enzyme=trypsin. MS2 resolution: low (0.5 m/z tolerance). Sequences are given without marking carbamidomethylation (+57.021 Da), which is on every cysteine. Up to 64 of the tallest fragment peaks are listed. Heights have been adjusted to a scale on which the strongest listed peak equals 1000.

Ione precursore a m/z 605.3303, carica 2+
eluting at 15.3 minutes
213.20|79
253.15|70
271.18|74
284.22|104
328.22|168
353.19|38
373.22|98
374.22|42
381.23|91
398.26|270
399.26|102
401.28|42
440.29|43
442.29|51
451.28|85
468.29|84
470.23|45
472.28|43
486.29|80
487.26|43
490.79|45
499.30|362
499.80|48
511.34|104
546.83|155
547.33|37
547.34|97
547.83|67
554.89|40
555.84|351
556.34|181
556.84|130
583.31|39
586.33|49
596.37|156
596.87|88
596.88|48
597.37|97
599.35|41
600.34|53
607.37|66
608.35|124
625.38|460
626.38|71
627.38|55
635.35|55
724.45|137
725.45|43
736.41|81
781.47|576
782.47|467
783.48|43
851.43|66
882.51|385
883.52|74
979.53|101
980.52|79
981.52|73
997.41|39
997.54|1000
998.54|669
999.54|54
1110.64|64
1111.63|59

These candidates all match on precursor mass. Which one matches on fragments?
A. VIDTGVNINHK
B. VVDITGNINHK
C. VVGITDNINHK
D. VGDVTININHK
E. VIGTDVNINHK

Result: A, VIDTGVNINHK. Counting the matched b and y ions gives 14 for A, 7 for B, 7 for C, 8 for D and 11 for E.

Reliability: 99%
Fragment matches:
  997.54 y9
  998.54 y9 isotope
  781.47 y7
  625.38 y5
  882.51 y8
  499.30 y9^2
  555.84 y10^2
  398.26 y3
  328.22 b3
  596.37 prec-H2O^2
  546.83 y10-H2O^2
  724.45 y6
  608.35 y5-NH3
  284.22 y2
  511.34 y4
  399.26 y3 isotope
  979.53 y9-H2O
  381.23 y3-NH3
  468.29 b5-H2O
  486.29 b5
  213.20 b2
  883.52 y8 isotope
  626.38 y5 isotope
  607.37 y5-H2O
  1110.64 y10
  725.45 y6 isotope
  401.28 a4